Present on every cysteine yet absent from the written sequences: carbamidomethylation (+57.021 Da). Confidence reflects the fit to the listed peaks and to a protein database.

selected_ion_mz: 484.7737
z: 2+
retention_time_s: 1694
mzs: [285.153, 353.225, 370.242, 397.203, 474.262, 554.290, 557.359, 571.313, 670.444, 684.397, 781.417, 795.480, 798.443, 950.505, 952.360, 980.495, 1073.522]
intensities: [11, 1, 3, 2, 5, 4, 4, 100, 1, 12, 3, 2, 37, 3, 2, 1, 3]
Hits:
  GINIPALDR (very strong)
PTMs: none; Elemental formula: C42H73N13O13; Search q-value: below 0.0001; Protein match: V-type proton ATPase catalytic subunit A (PDIGIT_LOCUS2931, A0A9W4XRC1); Residues: 208-216; Organism: Periconia digitata; Observed mass: 967.533 Da; Residues whose order the peaks leave open: G1-I2, A6-R9
Ion assignments:
474.262,y4
571.313,y5
684.397,y6
798.443,y7
285.153,b3
554.290,y5-NH3
781.417,y7-NH3
397.203,internal PALD

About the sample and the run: The sample was taken from Periconia digitata. Proteolysis was carried out with trypsin. These spectra were measured on timsTOF Pro.